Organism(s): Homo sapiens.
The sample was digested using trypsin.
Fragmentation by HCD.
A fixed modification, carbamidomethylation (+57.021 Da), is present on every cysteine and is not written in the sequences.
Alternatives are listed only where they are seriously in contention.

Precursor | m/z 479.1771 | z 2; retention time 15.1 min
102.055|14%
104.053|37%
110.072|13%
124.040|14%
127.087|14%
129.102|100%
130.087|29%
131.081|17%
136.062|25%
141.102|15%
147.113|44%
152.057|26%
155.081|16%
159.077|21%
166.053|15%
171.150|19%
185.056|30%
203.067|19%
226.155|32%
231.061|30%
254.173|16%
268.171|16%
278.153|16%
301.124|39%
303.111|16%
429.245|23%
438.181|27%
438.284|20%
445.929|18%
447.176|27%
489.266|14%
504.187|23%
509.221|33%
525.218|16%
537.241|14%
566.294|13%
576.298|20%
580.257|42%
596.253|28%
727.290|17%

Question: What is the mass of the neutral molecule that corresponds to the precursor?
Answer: M = (m/z − 1.00728) × 2 = 956.340 Da.

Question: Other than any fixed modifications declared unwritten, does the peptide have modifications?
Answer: Yes, this peptide has oxidation on M3.

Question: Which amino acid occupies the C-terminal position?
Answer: Lysine, written K.

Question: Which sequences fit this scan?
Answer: DDM[Oxidation]AACMK
How sure: firm

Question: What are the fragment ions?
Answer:
* 129.102 = y1-H2O
* 147.113 = y1
* 580.257 = y5
* 104.053 = immonium M
* 509.221 = y4
* 231.061 = b2
* 130.087 = y1-NH3
* 438.181 = y3
* 447.176 = p-CH4SO 2+
* 203.067 = a2
* 727.290 = y6
* 278.153 = y2
* 303.111 = internal AAC

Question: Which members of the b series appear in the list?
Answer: b2.

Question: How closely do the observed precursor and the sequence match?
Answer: Calc. m/z 479.1774, error -0.6 ppm.

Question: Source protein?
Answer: 14-3-3 protein zeta/delta (YWHAZ, P63104), residues 20 to 27.